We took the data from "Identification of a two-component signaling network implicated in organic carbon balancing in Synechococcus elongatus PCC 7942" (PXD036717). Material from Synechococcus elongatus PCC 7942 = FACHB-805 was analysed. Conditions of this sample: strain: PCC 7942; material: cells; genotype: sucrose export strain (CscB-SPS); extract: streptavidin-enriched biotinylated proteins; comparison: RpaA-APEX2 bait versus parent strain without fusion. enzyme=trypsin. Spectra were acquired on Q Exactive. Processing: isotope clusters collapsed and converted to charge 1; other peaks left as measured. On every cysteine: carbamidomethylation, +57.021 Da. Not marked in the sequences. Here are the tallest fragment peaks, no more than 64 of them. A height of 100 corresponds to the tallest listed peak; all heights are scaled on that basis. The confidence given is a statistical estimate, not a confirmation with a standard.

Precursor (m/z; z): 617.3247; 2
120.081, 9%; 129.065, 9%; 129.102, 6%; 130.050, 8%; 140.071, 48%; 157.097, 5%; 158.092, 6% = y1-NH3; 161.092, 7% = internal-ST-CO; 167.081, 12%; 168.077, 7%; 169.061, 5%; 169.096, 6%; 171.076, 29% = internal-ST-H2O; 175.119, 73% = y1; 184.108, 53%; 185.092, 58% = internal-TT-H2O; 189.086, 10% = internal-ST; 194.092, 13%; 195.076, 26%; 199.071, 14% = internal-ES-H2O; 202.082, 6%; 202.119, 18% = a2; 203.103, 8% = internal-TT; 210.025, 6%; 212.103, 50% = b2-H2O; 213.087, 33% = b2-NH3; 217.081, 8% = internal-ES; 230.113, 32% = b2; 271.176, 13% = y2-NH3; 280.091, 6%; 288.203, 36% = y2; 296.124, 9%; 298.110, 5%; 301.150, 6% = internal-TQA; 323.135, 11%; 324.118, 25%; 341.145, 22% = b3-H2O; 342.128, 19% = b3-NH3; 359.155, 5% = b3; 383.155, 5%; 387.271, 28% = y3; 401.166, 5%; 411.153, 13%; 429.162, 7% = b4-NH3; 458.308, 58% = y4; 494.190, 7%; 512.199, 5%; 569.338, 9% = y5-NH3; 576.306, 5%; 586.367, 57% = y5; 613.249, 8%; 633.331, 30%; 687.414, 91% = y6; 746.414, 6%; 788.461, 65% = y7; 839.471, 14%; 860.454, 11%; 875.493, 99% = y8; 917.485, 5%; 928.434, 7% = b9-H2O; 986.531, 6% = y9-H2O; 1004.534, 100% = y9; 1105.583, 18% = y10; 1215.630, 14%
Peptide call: QTESTTQAVIR [0.99]
PTMs: none | Formula: C50H88N16O20 | Intensity explained: 71% | Bonds covered: 10 of 10 | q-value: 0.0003 | Source protein: Phycobiliprotein ApcE (apcE, P28035) | Location: 540-550 | Stretches of unproven order: none